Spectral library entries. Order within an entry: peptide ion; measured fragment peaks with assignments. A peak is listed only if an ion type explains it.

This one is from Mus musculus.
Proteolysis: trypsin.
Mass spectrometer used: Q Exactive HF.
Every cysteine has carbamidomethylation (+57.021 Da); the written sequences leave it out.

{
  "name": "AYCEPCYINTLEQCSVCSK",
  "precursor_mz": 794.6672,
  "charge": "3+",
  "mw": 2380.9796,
  "mzs": [997.406, 394.176, 740.310, 207.113, 580.277, 868.364, 258.089, 421.154, 290.081, 851.336, 1325.591, 234.145, 235.108, 395.139, 493.245, 1110.496, 944.330, 648.283, 534.239, 1211.550, 979.397, 262.086, 524.182, 749.328, 850.360, 781.262, 369.123, 1307.584, 228.135, 187.144, 1057.423, 230.096, 425.683, 216.098, 198.087, 215.139, 347.138, 1254.487, 458.224, 377.147, 197.128, 387.135],
  "intensities": [100, 77, 67, 63, 52, 46, 40, 40, 37, 36, 32, 32, 31, 29, 27, 27, 25, 24, 23, 21, 18, 18, 17, 11, 10, 10, 10, 10, 10, 9, 9, 9, 9, 8, 8, 7, 7, 6, 6, 6, 6, 6],
  "ann": ["y8", "y3", "y6", "a2", "y5", "y7", "internal PC", "internal PCY", "internal CE", "y7-NH3", "y11", "y2", "b2", "b3", "y4", "y9", "b7", "internal PCYIN", "internal PCYI", "y10", "y8-H2O", "internal CE-CO", "b4", "internal PCYINT", "y7-H2O", "b6", "internal CEP-H2O", "y11-H2O", "internal IN", "internal TL-CO", "b8", "internal PC-CO", "y7-H2O++", "internal NT", "internal NT-H2O", "internal TL", "internal CSV", "b10-H2O", "internal NTLE", "y3-NH3", "internal TL-H2O", "internal CEP"]
}
Confidence: 99%

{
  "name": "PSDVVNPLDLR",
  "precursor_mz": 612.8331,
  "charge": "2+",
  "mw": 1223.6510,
  "mzs": [288.203, 300.119, 826.477, 727.409, 1127.605, 86.097, 371.193, 1040.574, 399.187, 925.545, 175.119, 185.092, 157.097, 282.108, 498.261, 710.388, 326.171, 403.229, 470.262, 596.337, 158.092, 516.314, 88.040, 595.272, 112.087, 167.081, 594.290, 440.212, 271.177],
  "intensities": [100, 84, 83, 69, 53, 49, 45, 44, 42, 31, 29, 28, 25, 17, 11, 11, 9, 7, 7, 7, 6, 5, 4, 4, 3, 3, 3, 3, 3],
  "ann": ["y2", "b3", "y7", "y6", "y10", "Imm-L/I", "a4", "y9", "b4", "y8", "y1", "b2", "a2", "b3-H2O", "b5", "y6-NH3", "internal PLD", "y3", "a5", "y5-NH3", "y1-NH3", "y4", "Imm-D", "b6-NH3", "Imm-R-NH3", "b2-H2O", "b6-H2O", "internal NPLD", "y2-NH3"]
}
Confidence: 99%

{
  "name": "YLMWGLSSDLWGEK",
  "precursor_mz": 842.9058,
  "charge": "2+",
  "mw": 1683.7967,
  "mzs": [1091.541, 277.155, 249.160, 136.076, 1277.615, 921.432, 159.092, 1408.664, 290.132, 519.261, 333.178, 1034.517, 834.399, 318.127, 129.102, 147.113, 747.366, 375.150, 201.124, 408.191, 276.155, 130.087, 651.304, 488.232, 229.119],
  "intensities": [100, 92, 79, 69, 53, 50, 29, 26, 26, 26, 23, 23, 16, 13, 11, 10, 6, 5, 5, 5, 4, 4, 4, 4, 3],
  "ann": ["y10", "b2", "a2", "Imm-Y", "y11", "y8", "Imm-W", "y12", "internal MW-CO", "y4", "y3", "y9", "y7", "internal MW", "y1-H2O", "y1", "y6", "internal MWG", "internal LS", "b3", "y2", "y1-NH3", "b5", "internal LMWG", "internal DL"]
}
Confidence: 99%